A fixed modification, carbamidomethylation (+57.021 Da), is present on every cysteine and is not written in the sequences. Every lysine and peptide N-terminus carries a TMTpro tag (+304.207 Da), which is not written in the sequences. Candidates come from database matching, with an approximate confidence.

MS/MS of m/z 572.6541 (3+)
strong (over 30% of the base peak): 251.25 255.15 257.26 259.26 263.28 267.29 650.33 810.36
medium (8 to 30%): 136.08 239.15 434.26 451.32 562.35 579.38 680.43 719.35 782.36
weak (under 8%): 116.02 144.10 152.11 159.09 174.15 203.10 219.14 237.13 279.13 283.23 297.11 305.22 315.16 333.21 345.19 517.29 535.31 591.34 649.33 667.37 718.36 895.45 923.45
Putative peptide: ETDCLLTQK (85%); or ETDCLITQK (10%)
Modified residues: only the fixed ones | Chemical formula: C61[13C]14H128N14[15N]4O24S | Mass error: -0.9 ppm | Matched intensity: 24% | Precursor neutral mass: 1714.940 Da | Order not shown by the fragments: none
Interpreted peaks (first sequence): 305.22 -> cleaved tag; 434.26 -> b1; 451.32 -> y1; 517.29 -> b2-H2O; 535.31 -> b2; 562.35 -> y2-NH3; 579.38 -> y2; 650.33 -> b3; 680.43 -> y3; 782.36 -> a4; 810.36 -> b4; 895.45 -> a5; 923.45 -> b5

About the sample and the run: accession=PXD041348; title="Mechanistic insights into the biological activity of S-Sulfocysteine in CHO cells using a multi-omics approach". The sample comes from Cricetulus griseus. The protein sample was treated with trypsin for digestion. Which instrument? timsTOF Pro.